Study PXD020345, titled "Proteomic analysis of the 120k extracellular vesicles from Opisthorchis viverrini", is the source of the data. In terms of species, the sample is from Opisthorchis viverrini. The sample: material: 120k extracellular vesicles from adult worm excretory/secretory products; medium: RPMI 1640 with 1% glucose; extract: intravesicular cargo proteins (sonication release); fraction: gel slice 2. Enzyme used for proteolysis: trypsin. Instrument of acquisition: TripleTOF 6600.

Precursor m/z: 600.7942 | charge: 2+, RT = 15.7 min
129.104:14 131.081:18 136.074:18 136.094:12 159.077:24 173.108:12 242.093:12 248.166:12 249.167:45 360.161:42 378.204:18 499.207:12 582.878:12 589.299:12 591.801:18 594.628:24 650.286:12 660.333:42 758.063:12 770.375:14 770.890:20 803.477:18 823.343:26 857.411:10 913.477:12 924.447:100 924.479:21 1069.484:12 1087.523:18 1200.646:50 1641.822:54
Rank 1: IYTYADQAQK, probability 99%
Monoisotopic mass: 1199.5823 Da; Mass error: -7.0 ppm; Bonds covered: 5 of 9; From protein: t-SNARE coiled-coil homology domain-containing protein (T265_06001, A0A074ZTZ7); Protein's organism: Opisthorchis viverrini
Fragment matches: 129.104 y1-H2O | 136.074 Y immonium | 378.204 b3 | 589.299 y5 | 591.801 parent-H2O++ | 660.333 y6 | 924.447 y8 | 1087.523 y9